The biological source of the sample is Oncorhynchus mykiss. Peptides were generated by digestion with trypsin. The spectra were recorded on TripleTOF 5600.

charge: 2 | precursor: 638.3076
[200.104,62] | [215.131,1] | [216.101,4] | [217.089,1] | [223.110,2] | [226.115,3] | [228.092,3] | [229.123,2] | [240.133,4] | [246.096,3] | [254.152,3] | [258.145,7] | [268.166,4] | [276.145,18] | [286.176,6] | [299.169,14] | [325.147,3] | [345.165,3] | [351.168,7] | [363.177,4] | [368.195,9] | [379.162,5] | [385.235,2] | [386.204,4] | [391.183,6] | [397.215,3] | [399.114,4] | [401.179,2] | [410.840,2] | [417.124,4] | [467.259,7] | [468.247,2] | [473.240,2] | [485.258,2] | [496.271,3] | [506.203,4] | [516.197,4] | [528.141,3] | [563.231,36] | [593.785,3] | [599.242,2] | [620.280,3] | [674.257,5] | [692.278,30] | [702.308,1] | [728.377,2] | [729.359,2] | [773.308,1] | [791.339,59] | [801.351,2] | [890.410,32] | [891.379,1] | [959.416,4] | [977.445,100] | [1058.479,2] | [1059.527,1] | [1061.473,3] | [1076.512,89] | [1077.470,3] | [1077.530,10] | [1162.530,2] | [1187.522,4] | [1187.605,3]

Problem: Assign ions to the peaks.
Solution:
391.18: y3 +DEK
506.20: y4 +D
563.23: y5 +G
692.28: y6 +E
791.34: y7 +V
890.41: y8 +V
977.45: y9 +S
1076.51: y10 +V
200.10: b2 +AQ
299.17: b3 +V
386.20: b4 +S
258.15: y2-H2O
674.26: y6-H2O
593.79: y11-H2O++
368.20: b4-H2O
467.26: b5-H2O
468.25: b5-NH3
268.17: int VSV-H2O
286.18: int VSV
417.12: int EGDD

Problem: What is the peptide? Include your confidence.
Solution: AQVSVVEGDDEK (firm, 99%)